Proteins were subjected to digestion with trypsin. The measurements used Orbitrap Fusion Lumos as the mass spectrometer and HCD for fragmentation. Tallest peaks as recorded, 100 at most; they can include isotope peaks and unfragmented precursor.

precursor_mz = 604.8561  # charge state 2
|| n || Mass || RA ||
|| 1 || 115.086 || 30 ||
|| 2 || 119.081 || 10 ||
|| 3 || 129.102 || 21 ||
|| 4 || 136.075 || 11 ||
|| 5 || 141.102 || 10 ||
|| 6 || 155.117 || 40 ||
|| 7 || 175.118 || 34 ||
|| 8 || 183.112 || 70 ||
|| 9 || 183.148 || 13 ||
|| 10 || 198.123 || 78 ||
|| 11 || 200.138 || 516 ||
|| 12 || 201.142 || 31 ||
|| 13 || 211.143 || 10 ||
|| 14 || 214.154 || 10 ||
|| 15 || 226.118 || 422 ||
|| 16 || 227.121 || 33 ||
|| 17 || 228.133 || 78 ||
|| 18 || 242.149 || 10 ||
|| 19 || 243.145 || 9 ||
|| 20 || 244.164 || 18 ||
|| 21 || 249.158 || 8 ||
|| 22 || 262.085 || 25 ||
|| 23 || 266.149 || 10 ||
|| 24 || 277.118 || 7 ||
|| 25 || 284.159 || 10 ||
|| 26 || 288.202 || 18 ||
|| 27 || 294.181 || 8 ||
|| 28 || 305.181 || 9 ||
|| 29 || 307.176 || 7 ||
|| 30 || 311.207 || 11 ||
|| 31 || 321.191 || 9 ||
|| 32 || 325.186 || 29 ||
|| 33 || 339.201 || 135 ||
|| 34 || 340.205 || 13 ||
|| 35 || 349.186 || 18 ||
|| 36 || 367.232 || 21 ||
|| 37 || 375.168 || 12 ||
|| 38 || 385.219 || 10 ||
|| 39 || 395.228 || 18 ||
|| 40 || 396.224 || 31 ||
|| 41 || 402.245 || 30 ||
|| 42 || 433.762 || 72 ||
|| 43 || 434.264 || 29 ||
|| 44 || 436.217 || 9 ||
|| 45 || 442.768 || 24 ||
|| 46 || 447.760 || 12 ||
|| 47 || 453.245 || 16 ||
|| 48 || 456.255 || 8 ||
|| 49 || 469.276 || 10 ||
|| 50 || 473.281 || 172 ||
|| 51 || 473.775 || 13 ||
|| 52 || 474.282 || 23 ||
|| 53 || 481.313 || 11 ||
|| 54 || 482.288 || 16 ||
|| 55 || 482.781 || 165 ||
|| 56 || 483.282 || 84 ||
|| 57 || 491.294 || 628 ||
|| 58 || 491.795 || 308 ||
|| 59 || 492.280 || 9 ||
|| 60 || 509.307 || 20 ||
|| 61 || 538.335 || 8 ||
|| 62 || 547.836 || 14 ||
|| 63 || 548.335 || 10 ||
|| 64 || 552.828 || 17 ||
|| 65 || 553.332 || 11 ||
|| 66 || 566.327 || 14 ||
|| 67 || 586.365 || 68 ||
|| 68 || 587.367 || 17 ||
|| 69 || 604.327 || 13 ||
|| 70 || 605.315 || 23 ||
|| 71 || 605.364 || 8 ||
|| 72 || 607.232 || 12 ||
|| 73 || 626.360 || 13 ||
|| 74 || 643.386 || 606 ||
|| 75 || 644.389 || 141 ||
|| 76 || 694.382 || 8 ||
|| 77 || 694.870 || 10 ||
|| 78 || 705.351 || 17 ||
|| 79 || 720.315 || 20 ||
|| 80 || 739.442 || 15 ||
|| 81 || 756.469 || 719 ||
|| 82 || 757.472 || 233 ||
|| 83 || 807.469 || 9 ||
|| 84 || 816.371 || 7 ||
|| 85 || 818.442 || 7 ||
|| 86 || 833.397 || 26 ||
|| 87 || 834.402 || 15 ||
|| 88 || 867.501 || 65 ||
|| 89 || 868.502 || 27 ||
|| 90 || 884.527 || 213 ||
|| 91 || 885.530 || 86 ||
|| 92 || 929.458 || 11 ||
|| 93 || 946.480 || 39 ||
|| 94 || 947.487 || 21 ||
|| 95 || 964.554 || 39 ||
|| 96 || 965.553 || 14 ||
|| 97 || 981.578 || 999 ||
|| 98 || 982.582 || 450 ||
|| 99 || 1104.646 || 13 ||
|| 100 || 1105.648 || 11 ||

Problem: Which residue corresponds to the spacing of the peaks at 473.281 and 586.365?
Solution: The distance between the peaks is 113.084, which fits the residue mass of leucine or isoleucine (L/I), 113.084.

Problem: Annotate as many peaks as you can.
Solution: 175.118 is y1 | 288.202 is y2 | 402.245 is y3 | 473.281 is y4 | 586.365 is y5 | 643.386 is y6 | 756.469 is y7 | 884.527 is y8 | 442.768 is y8++ | 981.578 is y9 | 491.294 is y9++ | 547.836 is y10++ | 228.133 is b2 | 325.186 is b3 | 453.245 is b4 | 566.327 is b5 | 807.469 is b8 | 385.219 is y3-NH3 | 456.255 is y4-NH3 | 626.360 is y6-NH3 | 739.442 is y7-NH3 | 867.501 is y8-NH3 | 964.554 is y9-NH3 | 482.781 is y9-NH3++ | 307.176 is b3-H2O | 436.217 is b4-NH3 | 200.138 is a2 | 538.335 is a5 | 183.148 is int(LP-CO) | 198.123 is int(PQ-CO) | 211.143 is int(LP) | 214.154 is int(QL-CO) | 226.118 is int(PQ) | 242.149 is int(QL) | 339.201 is int(LPQ) | 396.224 is int(PQLG) | 509.307 is int(PQLGI) | 201.142 is a2 M+1 | 227.121 is int(PQ) M+1 | 340.205 is int(LPQ) M+1 | 474.282 is y4 M+1 | 483.282 is y9-NH3++ M+1 | 491.795 is y9++ M+1 | 548.335 is y10++ M+1 | 587.367 is y5 M+1 | 644.389 is y6 M+1 | 757.472 is y7 M+1 | 868.502 is y8-NH3 M+1 | 885.530 is y8 M+1 | 965.553 is y9-NH3 M+1 | 982.582 is y9 M+1

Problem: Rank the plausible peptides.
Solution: NLPQLGIANLR
Confidence in the match: 99%

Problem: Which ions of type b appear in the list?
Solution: b2, b3, b4, b5 and b8.

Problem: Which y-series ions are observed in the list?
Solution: y1, y2, y3, y4, y5, y6, y7, y8, y9 and y10.

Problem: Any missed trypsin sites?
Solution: Missed cleavages: none.